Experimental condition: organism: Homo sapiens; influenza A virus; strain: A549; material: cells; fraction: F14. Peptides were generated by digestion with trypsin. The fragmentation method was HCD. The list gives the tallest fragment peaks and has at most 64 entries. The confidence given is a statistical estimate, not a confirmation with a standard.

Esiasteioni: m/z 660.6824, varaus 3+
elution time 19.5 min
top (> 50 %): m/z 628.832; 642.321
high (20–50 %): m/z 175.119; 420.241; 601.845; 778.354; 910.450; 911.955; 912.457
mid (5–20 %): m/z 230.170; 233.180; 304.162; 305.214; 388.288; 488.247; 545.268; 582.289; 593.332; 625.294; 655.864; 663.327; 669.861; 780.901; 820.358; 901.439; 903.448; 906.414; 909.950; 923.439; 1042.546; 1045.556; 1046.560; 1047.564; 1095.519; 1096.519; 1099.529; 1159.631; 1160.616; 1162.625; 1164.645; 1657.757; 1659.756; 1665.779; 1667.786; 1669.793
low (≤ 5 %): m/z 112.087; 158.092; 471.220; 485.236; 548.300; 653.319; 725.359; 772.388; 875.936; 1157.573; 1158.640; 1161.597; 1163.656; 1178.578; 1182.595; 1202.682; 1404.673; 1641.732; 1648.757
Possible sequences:
1. (tmtpro)-DQDDQK(tmtpro)PGPSER (99%)
PTMs: a TMTpro tag on the N-terminus and a TMTpro tag on K6 | Elemental formula: C70[13C]14H136N20[15N]4O30 | Monoisotopic mass: 1979.0205 Da | Mass error: +2.4 ppm | Cleavages seen: 10 of 11 | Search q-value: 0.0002 | Organism: Homo sapiens | Residues whose order the peaks leave open: P9-S10
Matched peaks: 175.119 y1, 304.162 y2, 488.247 y4, 545.268 y5, 642.321 y6, 1202.682 y8, 601.845 y8++, 780.901 y11++, 420.241 b1, 548.300 b2, 663.327 b3, 778.354 b4, 906.414 b5, 669.861 b6++, 158.092 y1-NH3, 471.220 y4-NH3, 625.294 y6-NH3, 593.332 y8-NH3++, 772.388 y11-NH3++, 112.087 R-NH3 immonium, 305.214 cleaved tag